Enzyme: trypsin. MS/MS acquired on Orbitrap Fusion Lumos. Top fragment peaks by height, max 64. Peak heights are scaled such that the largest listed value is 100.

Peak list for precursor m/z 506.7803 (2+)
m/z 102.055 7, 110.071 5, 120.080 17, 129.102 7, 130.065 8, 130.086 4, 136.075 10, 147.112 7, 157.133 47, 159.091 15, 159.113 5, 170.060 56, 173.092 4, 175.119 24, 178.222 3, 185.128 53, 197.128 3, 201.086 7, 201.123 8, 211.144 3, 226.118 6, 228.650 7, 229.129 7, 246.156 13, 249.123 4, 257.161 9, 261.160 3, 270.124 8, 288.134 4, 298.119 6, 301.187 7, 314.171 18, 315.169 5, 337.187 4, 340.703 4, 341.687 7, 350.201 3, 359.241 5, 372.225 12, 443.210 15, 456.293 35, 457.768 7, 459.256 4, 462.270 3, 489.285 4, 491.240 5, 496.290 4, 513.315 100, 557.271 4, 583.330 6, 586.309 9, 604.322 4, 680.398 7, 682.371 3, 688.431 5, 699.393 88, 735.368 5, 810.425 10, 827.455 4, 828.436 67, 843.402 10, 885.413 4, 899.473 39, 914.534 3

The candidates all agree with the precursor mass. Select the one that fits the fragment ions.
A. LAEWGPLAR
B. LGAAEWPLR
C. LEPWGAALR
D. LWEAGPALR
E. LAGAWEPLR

Option A. Compare the matched b and y ions: 14 for A, 2 for B, 4 for C, 8 for D and 4 for E.

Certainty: confident
Peak annotations: [(513.315, "y5"), (699.393, "y6"), (828.436, "y7"), (185.128, "b2"), (157.133, "a2"), (899.473, "y8"), (456.293, "y4"), (175.119, "y1"), (314.171, "b3"), (159.091, "Imm-W"), (246.156, "y2"), (810.425, "y7-H2O"), (257.161, "y5^2+"), (228.650, "y4^2+"), (341.687, "y6-NH3^2+"), (201.086, "int(AE)"), (102.055, "Imm-E"), (229.129, "y2-NH3"), (359.241, "y3"), (557.271, "b5"), (496.290, "y5-NH3"), (173.092, "int(AE-CO)"), (682.371, "y6-NH3"), (350.201, "y6^2+"), (211.144, "int(PL)")]